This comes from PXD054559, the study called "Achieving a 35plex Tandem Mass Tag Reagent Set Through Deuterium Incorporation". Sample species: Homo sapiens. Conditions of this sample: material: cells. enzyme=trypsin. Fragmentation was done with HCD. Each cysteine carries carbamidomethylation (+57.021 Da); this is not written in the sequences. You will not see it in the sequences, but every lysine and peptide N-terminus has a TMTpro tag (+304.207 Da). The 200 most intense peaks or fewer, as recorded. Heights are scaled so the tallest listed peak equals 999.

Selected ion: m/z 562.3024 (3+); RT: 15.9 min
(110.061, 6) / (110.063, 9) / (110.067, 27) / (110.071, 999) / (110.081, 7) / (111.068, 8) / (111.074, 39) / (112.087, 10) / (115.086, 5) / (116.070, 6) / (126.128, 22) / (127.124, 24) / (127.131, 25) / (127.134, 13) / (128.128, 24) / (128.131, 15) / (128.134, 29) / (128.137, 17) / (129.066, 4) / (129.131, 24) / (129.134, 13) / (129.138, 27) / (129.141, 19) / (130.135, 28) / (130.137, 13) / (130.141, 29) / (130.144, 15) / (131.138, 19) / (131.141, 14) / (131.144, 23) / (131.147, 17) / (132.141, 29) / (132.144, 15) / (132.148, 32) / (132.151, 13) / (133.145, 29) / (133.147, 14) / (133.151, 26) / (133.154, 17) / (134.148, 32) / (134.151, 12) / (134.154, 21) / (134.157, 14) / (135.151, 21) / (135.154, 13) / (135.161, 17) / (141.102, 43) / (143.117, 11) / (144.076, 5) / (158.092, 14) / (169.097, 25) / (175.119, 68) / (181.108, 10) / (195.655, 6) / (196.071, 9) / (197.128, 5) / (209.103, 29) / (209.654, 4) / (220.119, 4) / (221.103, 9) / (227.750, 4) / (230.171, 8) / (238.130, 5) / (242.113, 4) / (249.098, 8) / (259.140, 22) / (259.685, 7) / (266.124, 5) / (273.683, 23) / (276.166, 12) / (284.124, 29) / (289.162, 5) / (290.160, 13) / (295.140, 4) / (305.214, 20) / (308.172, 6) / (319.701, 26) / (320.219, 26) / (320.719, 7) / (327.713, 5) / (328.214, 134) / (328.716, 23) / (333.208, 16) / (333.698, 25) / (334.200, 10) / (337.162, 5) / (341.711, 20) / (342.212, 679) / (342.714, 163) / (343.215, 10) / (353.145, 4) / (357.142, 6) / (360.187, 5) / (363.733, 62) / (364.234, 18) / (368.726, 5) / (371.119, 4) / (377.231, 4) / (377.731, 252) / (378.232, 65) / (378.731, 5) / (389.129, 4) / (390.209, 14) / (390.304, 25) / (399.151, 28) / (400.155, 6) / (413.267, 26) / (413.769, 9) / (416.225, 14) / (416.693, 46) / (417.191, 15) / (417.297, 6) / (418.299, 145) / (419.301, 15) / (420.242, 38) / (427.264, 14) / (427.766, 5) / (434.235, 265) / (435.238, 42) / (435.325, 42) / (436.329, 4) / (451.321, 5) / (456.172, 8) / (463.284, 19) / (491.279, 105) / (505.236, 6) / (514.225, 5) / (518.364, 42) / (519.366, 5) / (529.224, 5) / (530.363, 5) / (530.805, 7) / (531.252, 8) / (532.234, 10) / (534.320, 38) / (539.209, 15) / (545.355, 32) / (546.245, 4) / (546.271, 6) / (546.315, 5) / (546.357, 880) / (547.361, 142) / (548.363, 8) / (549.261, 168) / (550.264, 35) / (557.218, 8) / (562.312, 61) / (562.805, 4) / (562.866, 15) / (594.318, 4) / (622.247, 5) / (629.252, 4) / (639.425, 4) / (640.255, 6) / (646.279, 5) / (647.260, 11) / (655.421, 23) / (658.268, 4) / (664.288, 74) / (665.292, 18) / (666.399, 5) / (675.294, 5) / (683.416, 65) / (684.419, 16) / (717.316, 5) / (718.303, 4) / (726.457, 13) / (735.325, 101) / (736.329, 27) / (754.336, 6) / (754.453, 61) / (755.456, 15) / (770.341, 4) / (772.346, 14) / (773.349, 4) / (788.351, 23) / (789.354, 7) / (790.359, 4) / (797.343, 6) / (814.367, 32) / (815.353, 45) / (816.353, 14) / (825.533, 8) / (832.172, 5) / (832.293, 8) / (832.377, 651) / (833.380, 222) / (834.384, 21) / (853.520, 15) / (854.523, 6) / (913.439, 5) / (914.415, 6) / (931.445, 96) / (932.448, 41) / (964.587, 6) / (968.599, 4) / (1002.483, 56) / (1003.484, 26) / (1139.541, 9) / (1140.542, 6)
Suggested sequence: LQHAVPADDGTTR (prob. 99%)
Modified residues: only the fixed ones; Chemical formula: C65[13C]7H118N20[15N]2O24; Mass error: -0.7 ppm; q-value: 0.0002; Species: Homo sapiens; Precursor neutral mass: 1683.885 Da
Labelled peaks: 110.071 (H immonium); 546.357 (b2); 342.212 (b3++); 832.377 (y8); 434.235 (y4); 377.731 (b4++); 833.380 (y8 13C); 549.261 (y5); 342.714 (b3++ 13C); 418.299 (b1); 547.361 (b2 13C); 735.325 (y7); 931.445 (y9); 664.288 (y6); 175.119 (y1); 378.232 (b4++ 13C); 683.416 (b3); 754.453 (b4); 1002.483 (y10); 416.693 (y8++); 815.353 (y8-NH3); 141.102 (int PA-CO); 518.364 (a2); 435.238 (y4 13C); 932.448 (y9 13C); 111.074 (H immonium 13C); 550.264 (y5 13C); 814.367 (y8-H2O); 132.148 (reporter ion); 134.148 (reporter ion); 133.145 (reporter ion); 130.141 (reporter ion); 209.103 (int HA); 284.124 (int PAD); 128.134 (reporter ion); 132.141 (reporter ion); 130.135 (reporter ion); 399.151 (int PADD); 736.329 (y7 13C); 129.138 (reporter ion); 1003.484 (y10 13C); 133.151 (reporter ion); 169.097 (int PA); 333.698 (b3-NH3++); 390.304 (a1); 127.131 (reporter ion); 129.131 (reporter ion); 127.124 (reporter ion); 128.128 (reporter ion); 131.144 (reporter ion); 655.421 (a3); 259.140 (y2-NH3); 126.128 (reporter ion); 134.154 (reporter ion); 834.384 (y8 13C2); 135.151 (reporter ion); 305.214 (whole tag); 131.138 (reporter ion); 129.141 (reporter ion); 665.292 (y6 13C); 133.154 (reporter ion); 128.137 (reporter ion); 131.147 (reporter ion); 135.161 (reporter ion); 333.208 (b3-H2O++); 684.419 (b3 13C); 853.520 (b5); 130.144 (reporter ion); 417.191 (y8++ 13C); 755.456 (b4 13C); 419.301 (b1 13C); 132.144 (reporter ion); 128.131 (reporter ion); 134.157 (reporter ion); 427.264 (b5++); 816.353 (y8-NH3 13C); 416.225 (y4-H2O); 131.141 (reporter ion); 158.092 (y1-NH3); 133.147 (reporter ion); 132.151 (reporter ion); 127.134 (reporter ion); 130.137 (reporter ion); 135.154 (reporter ion); 129.134 (reporter ion); 726.457 (a4); 276.166 (y2); 134.151 (reporter ion); 647.260 (y6-NH3); 532.234 (y5-NH3); 181.108 (int HA-CO); 112.087 (R-NH3 immonium); 343.215 (b3++ 13C2); 334.200 (b3-NH3++ 13C); 1139.541 (y11); 557.218 (int PADDGT); 548.363 (b2 13C2); 456.172 (int PADDG); 531.252 (y5-H2O); 854.523 (b5 13C); 914.415 (y9-NH3); 400.155 (int PADD 13C); 1140.542 (y11 13C); 308.172 (int HAV); 378.731 (b4++ 13C2); 913.439 (y9-H2O); 266.124 (int QH); 717.316 (y7-H2O); 368.726 (b4-H2O++); 337.162 (int QHA); 197.128 (int VP); 519.366 (a2 13C); 238.130 (int QH-CO); 427.766 (b5++ 13C); 360.187 (y3-NH3); 646.279 (y6-H2O); 389.129 (int DDGT); 718.303 (y7-NH3)